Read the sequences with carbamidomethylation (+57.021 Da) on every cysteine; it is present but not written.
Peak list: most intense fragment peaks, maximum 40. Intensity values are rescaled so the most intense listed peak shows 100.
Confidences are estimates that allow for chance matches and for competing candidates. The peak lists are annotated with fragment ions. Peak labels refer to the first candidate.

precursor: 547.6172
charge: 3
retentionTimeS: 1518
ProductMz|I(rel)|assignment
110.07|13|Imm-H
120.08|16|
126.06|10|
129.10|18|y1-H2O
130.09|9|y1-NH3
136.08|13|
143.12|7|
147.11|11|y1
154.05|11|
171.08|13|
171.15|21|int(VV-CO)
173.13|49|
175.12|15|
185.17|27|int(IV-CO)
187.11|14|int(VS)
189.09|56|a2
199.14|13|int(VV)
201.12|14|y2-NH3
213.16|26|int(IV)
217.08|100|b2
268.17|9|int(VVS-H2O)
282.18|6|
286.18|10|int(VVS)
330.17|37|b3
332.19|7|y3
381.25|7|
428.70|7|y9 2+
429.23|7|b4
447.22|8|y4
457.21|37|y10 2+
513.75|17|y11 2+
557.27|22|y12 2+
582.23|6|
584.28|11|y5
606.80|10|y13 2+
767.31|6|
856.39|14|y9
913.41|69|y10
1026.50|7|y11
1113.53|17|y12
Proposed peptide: SEIVVSIGGGSAHDNAK
Confidence: high
Bonds covered: 11 of 16
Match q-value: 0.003
Organism: Saccharomyces cerevisiae
Cleavage: one end was not made by the enzyme
Order not fixed by the main ion series: S1-E2, G9-A12, N15-A16

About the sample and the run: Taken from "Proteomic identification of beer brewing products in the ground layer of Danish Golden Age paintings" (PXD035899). Sample details: material: painting ground layer (canvas). enzyme=trypsin. Spectra from Q Exactive HF, fragmentation method HCD.